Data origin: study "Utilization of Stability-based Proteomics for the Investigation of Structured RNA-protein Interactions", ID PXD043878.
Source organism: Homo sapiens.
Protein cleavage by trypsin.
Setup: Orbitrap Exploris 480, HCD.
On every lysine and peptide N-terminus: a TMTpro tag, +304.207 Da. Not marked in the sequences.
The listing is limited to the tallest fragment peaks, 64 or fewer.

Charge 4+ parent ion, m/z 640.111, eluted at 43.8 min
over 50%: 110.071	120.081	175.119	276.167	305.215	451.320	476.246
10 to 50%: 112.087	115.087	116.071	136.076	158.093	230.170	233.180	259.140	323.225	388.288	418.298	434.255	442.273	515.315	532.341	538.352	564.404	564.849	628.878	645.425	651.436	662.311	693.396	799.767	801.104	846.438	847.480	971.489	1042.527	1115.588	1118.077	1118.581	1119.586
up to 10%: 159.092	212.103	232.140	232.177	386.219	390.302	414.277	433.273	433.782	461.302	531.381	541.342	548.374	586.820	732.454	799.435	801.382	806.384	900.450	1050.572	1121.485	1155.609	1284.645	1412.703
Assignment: EKYVQELAAVRADAETR - 99%
Calculated mass: 2556.4157 Da
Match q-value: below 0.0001
From protein: Nuclear mitotic apparatus protein 1 (NUMA1, Q14980)
Residues: 1474-1490
Precursor neutral mass: 2556.415 Da
Order taken from the database: L7-R11, A12-D13, A14-E15
Interpreted peaks: y2 (276.167), y1 (175.119), y4 (476.246), intact tag (305.215), Imm-Y (136.076), b4 2+ (564.849), b6 2+ (693.396), b3 2+ (515.315), y1-NH3 (158.093), b1 (434.255), y6 (662.311), y10-NH3 (1042.527), Imm-R-NH3 (112.087), y9-NH3 (971.489), y2-NH3 (259.140), b5 2+ (628.878), y15 2+ (846.438), y11-NH3 (1155.609), y7-NH3 (801.382), y13-NH3 (1412.703), y11 2+ (586.820), y8-NH3 (900.450), y12-NH3 (1284.645), b2 2+ (433.782)